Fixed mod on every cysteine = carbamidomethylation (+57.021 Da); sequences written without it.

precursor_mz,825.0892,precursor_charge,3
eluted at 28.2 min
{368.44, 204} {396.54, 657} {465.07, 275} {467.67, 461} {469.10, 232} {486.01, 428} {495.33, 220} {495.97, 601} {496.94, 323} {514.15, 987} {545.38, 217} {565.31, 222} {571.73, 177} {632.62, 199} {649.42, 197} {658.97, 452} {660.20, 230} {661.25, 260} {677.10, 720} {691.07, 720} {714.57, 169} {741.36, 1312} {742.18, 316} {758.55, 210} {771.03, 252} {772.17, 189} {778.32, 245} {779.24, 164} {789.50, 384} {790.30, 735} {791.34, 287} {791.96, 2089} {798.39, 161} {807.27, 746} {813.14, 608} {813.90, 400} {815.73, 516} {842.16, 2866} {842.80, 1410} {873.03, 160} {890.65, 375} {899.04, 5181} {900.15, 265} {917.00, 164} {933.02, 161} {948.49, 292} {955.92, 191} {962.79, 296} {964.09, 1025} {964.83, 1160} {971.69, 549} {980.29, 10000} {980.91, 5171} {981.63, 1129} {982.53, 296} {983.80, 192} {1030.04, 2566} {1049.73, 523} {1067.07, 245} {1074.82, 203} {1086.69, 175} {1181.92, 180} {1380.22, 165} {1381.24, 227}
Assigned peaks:
* 691.07 = y_13^2
* 741.36 = y_14^2 +T
* 791.96 = y_15^2 +T
* 842.16 = y_16^2 +T
* 899.04 = y_17^2 +I
* 980.29 = y_18^2 +Y
* 1030.04 = y_19^2 +V
* 514.15 = b_5
* 677.10 = b_6 +Y
* 790.30 = b_7 +I
* 964.83 = b_18^2
* 791.34 = b_7 M+1
ID: EGDLVYITTTPSTAM(+15.99)ETTVAKTK
Match confidence: fairly confident
Chemical formula: C106H177N25O40S; Calculated mass: 2472.2305 Da; Mass error: +6.2 ppm; Explained intensity: 55%; Backbone bonds with an ion: 8 of 22; Protein match: Ribonuclease J (rnj, A0A2T5IRE2); Species: Trichococcus patagoniensis

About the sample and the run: Derived from Trichococcus patagoniensis. Experimental condition: strain: DSM 18806T; material: cells; treatment: growth at 0 °C; extract: French press lysate, in-gel tryptic digest; fraction: gel slice b. Enzyme used for proteolysis: trypsin. Which instrument and fragmentation? LTQ Orbitrap and CID. Fragment tolerance: 0.5 m/z.